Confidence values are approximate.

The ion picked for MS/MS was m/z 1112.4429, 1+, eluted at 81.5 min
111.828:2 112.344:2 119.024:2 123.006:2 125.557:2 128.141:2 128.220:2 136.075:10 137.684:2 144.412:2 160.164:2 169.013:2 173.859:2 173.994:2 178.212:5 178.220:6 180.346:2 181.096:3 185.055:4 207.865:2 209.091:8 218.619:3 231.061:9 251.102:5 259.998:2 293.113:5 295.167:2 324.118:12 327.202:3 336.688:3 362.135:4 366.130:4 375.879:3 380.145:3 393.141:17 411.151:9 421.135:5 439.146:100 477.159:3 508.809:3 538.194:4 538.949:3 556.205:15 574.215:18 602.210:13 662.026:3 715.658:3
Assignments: 295.17 is y2 +YL | 209.09 is b2 +[Gln->pyro-Glu]-QP | 324.12 is b3 +D | 439.15 is b4 +D | 602.21 is b5 +Y | 421.14 is b4-H2O | 181.10 is a2 | 411.15 is a4 | 574.22 is a5 | 231.06 is internal DD | 251.10 is internal SY | 293.11 is internal YE | 362.14 is internal YES-H2O | 380.15 is internal YES | 136.08 is imm(Y)
Top hit: [Gln->pyro-Glu]-QPDDYESYL - 99%
Calculated monoisotopic mass: 1111.4346 Da
Precursor mass error: +0.9 ppm
Explained intensity: 65%
Cleavages seen: 5 of 8
Protein: F-box only protein 21 (FBXO21, O94952)
Location: 188-196
Species: Homo sapiens
Residues the ladder does not order: Q1-P2, E6-S7, Y8-L9

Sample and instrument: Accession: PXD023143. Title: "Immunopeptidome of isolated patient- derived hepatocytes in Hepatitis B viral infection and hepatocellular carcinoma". Species of origin: Homo sapiens. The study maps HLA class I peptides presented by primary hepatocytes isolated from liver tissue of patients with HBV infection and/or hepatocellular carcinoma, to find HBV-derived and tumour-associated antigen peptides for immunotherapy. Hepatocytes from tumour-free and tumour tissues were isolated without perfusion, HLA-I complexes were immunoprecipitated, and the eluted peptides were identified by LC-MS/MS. Sample details: extract: HLA-I bound peptides (immunoprecipitation). Digestion enzyme: none used. Setup: Orbitrap Fusion Lumos, HCD.